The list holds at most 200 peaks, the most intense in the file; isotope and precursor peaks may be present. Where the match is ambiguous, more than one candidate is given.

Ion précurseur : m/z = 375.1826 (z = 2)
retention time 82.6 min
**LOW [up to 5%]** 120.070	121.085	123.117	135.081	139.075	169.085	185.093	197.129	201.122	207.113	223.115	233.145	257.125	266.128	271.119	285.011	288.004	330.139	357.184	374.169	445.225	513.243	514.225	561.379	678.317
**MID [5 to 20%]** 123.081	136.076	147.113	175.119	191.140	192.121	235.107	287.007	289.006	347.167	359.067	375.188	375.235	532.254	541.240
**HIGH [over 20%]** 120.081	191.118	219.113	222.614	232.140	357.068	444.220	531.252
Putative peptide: AFSPDGR
Match probability: 0.99
Close rivals: none found
Mods: none
Theoretical neutral mass: 748.3504 Da
Explained intensity: 75%
Bond coverage: 6 of 6
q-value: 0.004
Precursor neutral mass: 748.351 Da
Cleavage: one end was not made by the enzyme
Interpreted peaks: 120.081 immonium F; 121.085 immonium F M+1; 175.119 y(1); 185.093 internal SP; 191.118 a(2); 192.121 a(2) M+1; 207.113 internal FS-CO; 219.113 b(2); 222.614 y(4) 2+; 223.115 y(4) 2+ M+1; 232.140 y(2); 233.145 y(2) M+1; 235.107 internal FS; 257.125 y(5)-H2O 2+; 266.128 y(5) 2+; 330.139 y(3)-NH3; 347.167 y(3); 444.220 y(4); 445.225 y(4) M+1; 513.243 y(5)-H2O; 514.225 y(5)-NH3; 531.252 y(5); 532.254 y(5) M+1; 678.317 y(6)

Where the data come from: The analysed material came from Mus musculus. The sample: strain: Flp-In T-REx 293; material: cells; genotype: TBLR1 knockout; treatment: bait: wild-type TBLR1-mCherry. Digestion enzyme: trypsin. Precursor fragmentation: HCD.